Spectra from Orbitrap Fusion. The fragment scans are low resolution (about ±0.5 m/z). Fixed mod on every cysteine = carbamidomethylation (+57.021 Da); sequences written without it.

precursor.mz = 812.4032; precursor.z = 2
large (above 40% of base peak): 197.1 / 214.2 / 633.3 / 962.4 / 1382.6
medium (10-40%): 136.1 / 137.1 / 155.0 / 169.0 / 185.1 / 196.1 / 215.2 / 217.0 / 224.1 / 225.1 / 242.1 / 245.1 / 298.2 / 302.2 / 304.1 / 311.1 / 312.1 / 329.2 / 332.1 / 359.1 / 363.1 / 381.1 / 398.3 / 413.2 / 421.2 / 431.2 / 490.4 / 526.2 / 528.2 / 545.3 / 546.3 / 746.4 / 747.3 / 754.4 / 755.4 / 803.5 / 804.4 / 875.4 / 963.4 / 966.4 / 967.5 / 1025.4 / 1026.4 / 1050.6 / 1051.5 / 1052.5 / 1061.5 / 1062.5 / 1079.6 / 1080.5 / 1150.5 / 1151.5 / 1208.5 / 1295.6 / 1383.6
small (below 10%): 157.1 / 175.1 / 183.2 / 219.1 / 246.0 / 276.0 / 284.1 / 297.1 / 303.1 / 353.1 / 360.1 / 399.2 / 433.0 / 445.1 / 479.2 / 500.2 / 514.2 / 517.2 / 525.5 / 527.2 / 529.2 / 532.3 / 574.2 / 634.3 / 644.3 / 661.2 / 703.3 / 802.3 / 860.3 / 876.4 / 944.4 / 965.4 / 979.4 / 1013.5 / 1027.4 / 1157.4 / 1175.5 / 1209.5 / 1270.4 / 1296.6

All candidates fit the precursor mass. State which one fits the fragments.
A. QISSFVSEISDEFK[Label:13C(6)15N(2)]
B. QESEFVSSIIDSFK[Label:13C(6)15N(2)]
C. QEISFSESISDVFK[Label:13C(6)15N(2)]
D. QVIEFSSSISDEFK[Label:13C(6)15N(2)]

Final answer: A, QISSFVSEISDEFK[Label:13C(6)15N(2)]. Tally of matched b and y ions: 14 for A, 3 for B, 3 for C and 6 for D.

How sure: 99%
Matched peaks:
214.2: a2
962.4: y8
1382.6: y12
633.3: y5
1383.6: y12 iso1
1061.5: y9
803.5: parent-H2O++
963.4: y8 iso1
1050.6: a10
1208.5: y10
302.2: y2
1062.5: y9 iso1
137.1: y1-H2O
746.4: y6
546.3: y4 or b5-NH3
155.0: y1
431.2: y3
1295.6: y11
312.1: b3-NH3
242.1: b2
875.4: y7
311.1: b3-H2O
413.2: y3-H2O
225.1: b2-NH3
224.1: b2-H2O
545.3: b5-H2O
747.3: y6 iso1
329.2: b3
1209.5: y10 iso1
634.3: y5 iso1
1175.5: b11-H2O
860.3: b8-H2O
284.1: y2-H2O
644.3: b6-H2O
876.4: y7 iso1
1296.6: y11 iso1
944.4: y8-H2O